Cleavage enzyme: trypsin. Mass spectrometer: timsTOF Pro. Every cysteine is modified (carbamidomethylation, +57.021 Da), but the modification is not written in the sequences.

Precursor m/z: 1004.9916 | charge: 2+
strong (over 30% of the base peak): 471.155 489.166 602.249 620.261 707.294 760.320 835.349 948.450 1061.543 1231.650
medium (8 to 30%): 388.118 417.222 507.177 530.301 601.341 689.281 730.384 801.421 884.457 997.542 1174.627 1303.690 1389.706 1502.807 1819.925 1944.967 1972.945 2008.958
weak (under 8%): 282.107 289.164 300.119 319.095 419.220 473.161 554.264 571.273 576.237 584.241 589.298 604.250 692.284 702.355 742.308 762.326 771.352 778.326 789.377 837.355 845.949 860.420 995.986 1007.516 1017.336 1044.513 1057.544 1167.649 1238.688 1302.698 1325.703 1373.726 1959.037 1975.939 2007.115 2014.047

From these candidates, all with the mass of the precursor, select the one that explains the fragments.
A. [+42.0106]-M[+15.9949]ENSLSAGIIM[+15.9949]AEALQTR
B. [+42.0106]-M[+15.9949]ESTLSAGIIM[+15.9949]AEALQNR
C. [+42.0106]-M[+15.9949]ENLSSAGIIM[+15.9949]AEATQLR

B fits best. Matched b and y ions: 3 for A, 21 for B and 3 for C.

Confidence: near certain, 99%
Fragment matches: y2+ 289.16; y3+ 417.22; y4+ 530.30; y5+ 601.34; y6+ 730.38; y7+ 801.42; y9+ 1061.54; y10+ 1174.63; y11+ 1231.65; y12+ 1302.70; y13+ 1389.71; y14+ 1502.81; y16++ 845.95; y17+ 1819.93; b2+ 319.10; b4+ 507.18; b5+ 620.26; b6+ 707.29; b7+ 778.33; b8+ 835.35; b9+ 948.45; y8-CH4SO+ 884.46; y9-CH4SO+ 997.54; y9-NH3+ 1044.51; y11-CH4SO+ 1167.65; y12-CH4SO+ 1238.69; b3-H2O+ 388.12; b4-H2O+ 489.17; b5-H2O+ 602.25; b6-H2O+ 689.28; b7-H2O+ 760.32; b8-CH4SO+ 771.35; precursor-H2O++ 995.99